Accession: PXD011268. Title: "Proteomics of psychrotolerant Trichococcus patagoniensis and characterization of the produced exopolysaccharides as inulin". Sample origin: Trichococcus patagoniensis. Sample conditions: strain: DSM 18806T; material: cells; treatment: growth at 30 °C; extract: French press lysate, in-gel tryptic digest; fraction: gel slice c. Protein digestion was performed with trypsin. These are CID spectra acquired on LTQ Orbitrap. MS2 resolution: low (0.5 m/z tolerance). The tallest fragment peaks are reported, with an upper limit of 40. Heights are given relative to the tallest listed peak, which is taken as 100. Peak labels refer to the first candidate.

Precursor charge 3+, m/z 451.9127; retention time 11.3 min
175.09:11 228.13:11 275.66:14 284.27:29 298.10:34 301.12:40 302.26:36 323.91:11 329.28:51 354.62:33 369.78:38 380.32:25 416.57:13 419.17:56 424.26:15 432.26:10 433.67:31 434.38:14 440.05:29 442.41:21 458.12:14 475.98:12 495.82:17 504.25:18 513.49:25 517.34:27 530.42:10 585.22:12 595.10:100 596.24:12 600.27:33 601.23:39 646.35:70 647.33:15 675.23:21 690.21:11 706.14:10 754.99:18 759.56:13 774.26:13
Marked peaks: 175.09 is y1, 298.10 is b5++, 301.12 is a3, 323.91 is y5++, 329.28 is b3, 354.62 is b6++, 380.32 is y6++, 419.17 is b7++, 458.12 is b4, 475.98 is b8++, 513.49 is y8++, 517.34 is y4, 595.10 is b5, 596.24 is b5 iso1, 646.35 is y5, 647.33 is y5 iso1, 759.56 is y6
Leading candidate: RGDEHIELTKR [0.99]
Elemental formula: C56H96N20O19 | Error: +0.2 ppm | Intensity explained: 54% | Bonds covered: 7 of 10 | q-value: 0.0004 | Protein: DNA-binding response OmpR family regulator (C8U37_10722, A0A2T5ILF3) | Position in protein: 154-164 | Protein's organism: Trichococcus patagoniensis | Residues whose order the peaks leave open: R1-D3, T9-K10